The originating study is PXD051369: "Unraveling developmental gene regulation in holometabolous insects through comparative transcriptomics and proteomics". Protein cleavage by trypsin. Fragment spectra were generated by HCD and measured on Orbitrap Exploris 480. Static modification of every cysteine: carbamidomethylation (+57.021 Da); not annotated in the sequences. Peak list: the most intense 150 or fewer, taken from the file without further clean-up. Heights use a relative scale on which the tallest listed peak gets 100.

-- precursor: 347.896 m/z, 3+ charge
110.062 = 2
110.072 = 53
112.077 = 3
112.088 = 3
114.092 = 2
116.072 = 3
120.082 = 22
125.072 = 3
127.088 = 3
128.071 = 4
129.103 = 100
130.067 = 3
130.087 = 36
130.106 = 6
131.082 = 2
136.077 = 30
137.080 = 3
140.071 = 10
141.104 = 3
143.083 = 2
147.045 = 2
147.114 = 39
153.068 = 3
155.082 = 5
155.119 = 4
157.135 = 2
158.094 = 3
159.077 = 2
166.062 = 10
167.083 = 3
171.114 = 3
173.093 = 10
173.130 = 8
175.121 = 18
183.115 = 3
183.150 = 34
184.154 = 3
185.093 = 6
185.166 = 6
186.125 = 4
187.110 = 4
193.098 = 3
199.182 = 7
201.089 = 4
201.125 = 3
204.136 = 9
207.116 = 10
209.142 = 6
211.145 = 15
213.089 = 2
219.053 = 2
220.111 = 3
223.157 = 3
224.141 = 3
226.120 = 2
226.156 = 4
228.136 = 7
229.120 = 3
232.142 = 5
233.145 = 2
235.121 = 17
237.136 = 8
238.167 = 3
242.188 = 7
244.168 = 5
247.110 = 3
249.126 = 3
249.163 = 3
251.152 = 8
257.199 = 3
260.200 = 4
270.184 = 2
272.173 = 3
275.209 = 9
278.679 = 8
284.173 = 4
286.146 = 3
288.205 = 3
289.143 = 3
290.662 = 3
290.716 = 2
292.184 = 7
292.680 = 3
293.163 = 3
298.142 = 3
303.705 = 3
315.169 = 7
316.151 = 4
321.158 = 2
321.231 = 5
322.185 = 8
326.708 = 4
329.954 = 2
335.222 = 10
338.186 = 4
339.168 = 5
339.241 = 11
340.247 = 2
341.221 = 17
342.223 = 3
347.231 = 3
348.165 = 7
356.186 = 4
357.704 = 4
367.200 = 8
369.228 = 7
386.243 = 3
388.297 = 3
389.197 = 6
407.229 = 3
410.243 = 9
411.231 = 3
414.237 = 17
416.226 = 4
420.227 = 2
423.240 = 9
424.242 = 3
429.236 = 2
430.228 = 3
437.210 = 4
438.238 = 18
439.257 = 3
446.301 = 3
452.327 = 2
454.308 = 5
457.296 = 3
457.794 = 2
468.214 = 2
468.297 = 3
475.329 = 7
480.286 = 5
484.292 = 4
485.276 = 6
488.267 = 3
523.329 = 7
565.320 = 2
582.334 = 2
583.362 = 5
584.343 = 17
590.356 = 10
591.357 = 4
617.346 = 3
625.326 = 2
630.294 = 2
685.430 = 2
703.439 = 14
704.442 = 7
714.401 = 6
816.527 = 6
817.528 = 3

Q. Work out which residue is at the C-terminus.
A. Lysine, written K.

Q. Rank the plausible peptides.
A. KPIIDSLKK
Conf.: 99%

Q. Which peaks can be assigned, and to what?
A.
- 129.103: y_1-H2O
- 130.087: y_1-NH3
- 130.106: y_1-H2O isotope
- 147.114: y_1
- 226.156: b_2
- 238.167: y_4^2+
- 257.199: y_2-H2O
- 275.209: y_2
- 321.231: b_3-H2O
- 339.241: b_3
- 340.247: b_3 isotope
- 388.297: y_3
- 452.327: b_4
- 457.296: y_8^2+
- 457.794: y_8^2+ isotope
- 475.329: y_4
- 590.356: y_5
- 591.357: y_5 isotope
- 685.430: y_6-H2O
- 703.439: y_6
- 704.442: y_6 isotope
- 816.527: y_7
- 817.528: y_7 isotope

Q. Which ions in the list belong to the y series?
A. y1, y2, y3, y4, y5, y6, y7 and y8.

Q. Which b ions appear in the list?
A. b2, b3 and b4.

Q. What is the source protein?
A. PPM-type phosphatase domain-containing protein (A0A8R2LXC6), residues 1875 to 1883.

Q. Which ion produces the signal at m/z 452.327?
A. Ion b_4 is the peak at m/z 452.327: the first 4 residues (KPII), charge 1+.